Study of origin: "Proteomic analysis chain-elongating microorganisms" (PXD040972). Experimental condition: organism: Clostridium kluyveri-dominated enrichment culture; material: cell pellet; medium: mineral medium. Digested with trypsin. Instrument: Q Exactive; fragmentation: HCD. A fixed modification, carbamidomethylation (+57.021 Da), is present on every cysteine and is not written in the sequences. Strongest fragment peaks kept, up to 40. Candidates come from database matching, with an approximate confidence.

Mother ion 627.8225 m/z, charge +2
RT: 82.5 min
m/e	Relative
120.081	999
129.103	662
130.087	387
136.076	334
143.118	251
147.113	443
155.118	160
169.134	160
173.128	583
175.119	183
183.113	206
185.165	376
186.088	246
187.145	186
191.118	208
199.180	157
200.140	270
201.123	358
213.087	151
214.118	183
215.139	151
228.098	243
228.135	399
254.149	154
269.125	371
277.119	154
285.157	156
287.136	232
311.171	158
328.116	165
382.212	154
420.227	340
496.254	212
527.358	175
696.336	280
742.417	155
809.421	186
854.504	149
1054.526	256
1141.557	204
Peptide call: ISSSALFEMAAK (high)
PTMs: none
Molecular formula: C55H91N13O18S
Calculated mass: 1253.6326 Da
Precursor error: -1.7 ppm
Share of listed intensity explained: 48%
Cleavages seen: 6 of 11
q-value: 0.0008
Peak identities: {"120.081": "imm(F)", "129.103": "y(1)-H2O", "130.087": "y(1)-NH3", "147.113": "y(1)", "173.128": "a(2)", "183.113": "b(2)-H2O", "200.140": "y(2)-H2O", "201.123": "b(2)", "420.227": "y(4)", "696.336": "y(6)", "809.421": "y(7)", "1054.526": "y(10)", "1141.557": "y(11)"}